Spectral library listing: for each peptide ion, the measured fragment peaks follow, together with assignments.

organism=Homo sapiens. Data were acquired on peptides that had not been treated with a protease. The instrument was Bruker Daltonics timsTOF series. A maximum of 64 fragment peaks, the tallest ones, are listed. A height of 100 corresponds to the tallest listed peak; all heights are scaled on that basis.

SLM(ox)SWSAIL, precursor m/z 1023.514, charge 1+
343.133 ... 9%
371.196 ... 10% <b4-64>
376.147 ... 12%
393.156 ... 9%
417.175 ... 48% <b4-18>
421.153 ... 10% <int(M(ox)SW)>
435.182 ... 20% <b4>
488.216 ... 16%
490.166 ... 13%
503.202 ... 12%
506.233 ... 18%
511.254 ... 9%
529.266 ... 12%
539.249 ... 28%
545.264 ... 14%
551.214 ... 10%
557.242 ... 57%
559.225 ... 18%
561.209 ... 16%
575.255 ... 57%
579.244 ... 16%
585.243 ... 29%
593.264 ... 63%
595.277 ... 22%
601.298 ... 13%
603.254 ... 50% <b5-18>
615.275 ... 10%
619.300 ... 18%
621.271 ... 24% <b5>
626.281 ... 14%
628.287 ... 20%
629.273 ... 10%
632.269 ... 22%
640.384 ... 10%
644.298 ... 21% <b6-64>
647.308 ... 13%
648.236 ... 11%
663.293 ... 11%
670.329 ... 9%
672.283 ... 23%
674.297 ... 21%
679.321 ... 16%
689.325 ... 11%
690.284 ... 72% <b6-18>
692.299 ... 33%
697.324 ... 13%
708.293 ... 43% <b6>
715.331 ... 33% <b7-64>
725.273 ... 10%
727.336 ... 16%
733.331 ... 40%
743.309 ... 100%
745.341 ... 16%
751.336 ... 43% <a7>
758.336 ... 9%
761.324 ... 92% <b7-18>
779.337 ... 61% <b7>
810.411 ... 15%
828.423 ... 24% <b8-64>
846.411 ... 13%
847.400 ... 26%
864.439 ... 17%
874.409 ... 55% <b8-18>
892.421 ... 46% <b8>
Probability correct: 0.99

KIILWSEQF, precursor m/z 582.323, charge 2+
277.117 ... 13% <y2-17>
355.264 ... 15% <b3>
389.170 ... 12%
421.184 ... 11%
426.758 ... 14% <b7-18^2>
437.224 ... 17%
440.357 ... 20% <a4>
468.352 ... 33% <b4>
476.781 ... 9%
478.296 ... 11%
485.703 ... 10%
493.191 ... 16% <y4-17>
498.322 ... 11%
500.290 ... 11%
516.248 ... 31%
531.222 ... 10%
534.303 ... 19%
537.753 ... 11%
541.340 ... 24%
544.324 ... 10%
606.588 ... 9%
609.409 ... 15%
611.349 ... 13%
619.104 ... 9%
626.436 ... 31% <a5>
633.373 ... 11%
641.374 ... 12%
654.429 ... 34% <b5>
656.666 ... 13%
663.281 ... 18%
720.322 ... 28%
723.444 ... 20% <b6-18>
744.395 ... 10%
768.022 ... 11%
802.409 ... 31%
811.302 ... 15%
811.499 ... 18%
818.375 ... 10%
821.983 ... 11%
825.484 ... 11%
833.411 ... 47%
843.514 ... 16%
852.681 ... 11%
870.516 ... 41% <b7>
875.498 ... 24%
887.535 ... 13%
893.411 ... 11%
915.441 ... 9%
922.452 ... 14% <y7>
933.453 ... 18%
938.499 ... 13%
940.540 ... 11%
945.487 ... 9%
946.492 ... 31%
998.561 ... 33% <b8>
1003.486 ... 10%
1015.525 ... 15%
1019.417 ... 12%
1032.506 ... 31%
1163.624 ... 100% <parent>
1288.587 ... 24%
1355.786 ... 18%
1434.803 ... 16%
1494.942 ... 12%
Probability correct: 0.99